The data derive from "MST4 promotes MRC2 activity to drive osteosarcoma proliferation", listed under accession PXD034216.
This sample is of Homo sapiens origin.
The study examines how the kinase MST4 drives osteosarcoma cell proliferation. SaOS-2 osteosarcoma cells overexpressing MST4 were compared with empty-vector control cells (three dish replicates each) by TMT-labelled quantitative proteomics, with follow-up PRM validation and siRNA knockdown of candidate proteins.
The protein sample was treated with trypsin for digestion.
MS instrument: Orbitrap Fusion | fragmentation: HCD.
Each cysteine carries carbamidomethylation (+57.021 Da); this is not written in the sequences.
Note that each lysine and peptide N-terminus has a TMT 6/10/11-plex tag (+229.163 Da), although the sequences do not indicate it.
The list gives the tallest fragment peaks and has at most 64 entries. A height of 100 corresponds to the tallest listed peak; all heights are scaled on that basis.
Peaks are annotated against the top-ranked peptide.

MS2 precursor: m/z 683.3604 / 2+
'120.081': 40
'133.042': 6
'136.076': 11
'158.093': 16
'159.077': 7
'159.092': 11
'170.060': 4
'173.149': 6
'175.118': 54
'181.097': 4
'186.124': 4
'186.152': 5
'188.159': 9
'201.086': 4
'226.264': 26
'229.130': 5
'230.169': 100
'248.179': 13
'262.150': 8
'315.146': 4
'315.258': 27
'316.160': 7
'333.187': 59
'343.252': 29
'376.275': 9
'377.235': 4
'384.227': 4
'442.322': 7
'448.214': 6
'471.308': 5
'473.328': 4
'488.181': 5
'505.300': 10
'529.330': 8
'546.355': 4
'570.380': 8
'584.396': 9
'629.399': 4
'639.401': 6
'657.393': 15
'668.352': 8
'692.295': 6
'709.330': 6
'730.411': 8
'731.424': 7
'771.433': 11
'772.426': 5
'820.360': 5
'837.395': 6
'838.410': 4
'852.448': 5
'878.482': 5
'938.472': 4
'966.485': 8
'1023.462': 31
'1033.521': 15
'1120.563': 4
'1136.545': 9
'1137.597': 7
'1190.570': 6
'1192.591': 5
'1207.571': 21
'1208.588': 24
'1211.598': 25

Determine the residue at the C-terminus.
The residue is arginine (R).

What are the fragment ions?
{"175.118": "y1 +R", "333.187": "y3 +SA", "448.214": "y4 +D", "709.330": "y6 +NF", "837.395": "y7 +Q", "1023.462": "y8 +W", "343.252": "b1 +I", "529.330": "b2 +W", "657.393": "b3 +Q", "771.433": "b4 +N", "1033.521": "b6 +FD", "1120.563": "b7 +S", "158.093": "y1-NH3", "229.130": "y2-NH3", "316.160": "y3-NH3", "692.295": "y6-NH3", "820.360": "y7-NH3", "315.258": "a1", "629.399": "a3", "159.077": "int SA", "315.146": "int WQ", "120.081": "imm F", "159.092": "imm W", "230.169": "intact tag"}

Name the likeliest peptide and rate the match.
IWQNFDSAR (confidence 0.99)

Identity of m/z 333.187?
m/z 333.187 is y3: the last 3 residues (SAR), charge 1+.

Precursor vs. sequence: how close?
Compared with the calculated m/z (683.3593), the error amounts to +1.7 ppm.